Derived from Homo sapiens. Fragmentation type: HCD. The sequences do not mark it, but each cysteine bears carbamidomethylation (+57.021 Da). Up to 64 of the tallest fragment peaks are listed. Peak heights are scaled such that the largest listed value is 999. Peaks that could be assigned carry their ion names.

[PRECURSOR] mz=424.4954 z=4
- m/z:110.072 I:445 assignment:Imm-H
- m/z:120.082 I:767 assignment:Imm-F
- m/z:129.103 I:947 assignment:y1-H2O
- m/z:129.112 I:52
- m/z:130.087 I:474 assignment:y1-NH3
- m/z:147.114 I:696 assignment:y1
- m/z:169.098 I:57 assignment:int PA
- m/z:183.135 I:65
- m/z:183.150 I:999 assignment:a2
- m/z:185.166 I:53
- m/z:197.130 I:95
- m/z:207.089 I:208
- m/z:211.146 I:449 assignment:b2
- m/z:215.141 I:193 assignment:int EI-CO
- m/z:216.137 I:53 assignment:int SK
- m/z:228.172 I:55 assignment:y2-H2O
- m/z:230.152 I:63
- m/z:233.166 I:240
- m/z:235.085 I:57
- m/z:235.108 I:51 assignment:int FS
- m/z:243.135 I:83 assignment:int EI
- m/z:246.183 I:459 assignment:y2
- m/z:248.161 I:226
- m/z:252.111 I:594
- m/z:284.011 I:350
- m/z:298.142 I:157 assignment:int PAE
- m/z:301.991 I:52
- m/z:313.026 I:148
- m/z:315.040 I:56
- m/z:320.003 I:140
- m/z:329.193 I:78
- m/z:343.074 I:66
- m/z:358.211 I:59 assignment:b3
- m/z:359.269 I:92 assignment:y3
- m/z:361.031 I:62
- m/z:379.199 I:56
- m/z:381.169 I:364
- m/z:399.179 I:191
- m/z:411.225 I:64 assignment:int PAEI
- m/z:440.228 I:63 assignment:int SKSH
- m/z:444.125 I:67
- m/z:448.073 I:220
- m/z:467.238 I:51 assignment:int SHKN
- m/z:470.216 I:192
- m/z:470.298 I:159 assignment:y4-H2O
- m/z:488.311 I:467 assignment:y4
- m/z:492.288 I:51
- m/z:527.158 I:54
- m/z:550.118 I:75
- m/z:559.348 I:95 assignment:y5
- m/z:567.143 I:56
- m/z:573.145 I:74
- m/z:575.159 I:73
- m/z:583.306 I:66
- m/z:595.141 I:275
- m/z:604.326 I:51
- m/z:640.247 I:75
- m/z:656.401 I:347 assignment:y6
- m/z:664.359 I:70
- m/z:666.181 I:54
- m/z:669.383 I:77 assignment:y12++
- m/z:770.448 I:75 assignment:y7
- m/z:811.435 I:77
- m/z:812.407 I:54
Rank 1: PLFSKSHKNPAEIVK
Conf.: 0.99
Other possibilities: none close
Molecular formula: C78H127N21O21
Precursor error: +0.6 ppm
Matched intensity: 61%
Precursor neutral mass: 1693.952 Da
Order not fixed by the main ion series: P1-L2, S4-K8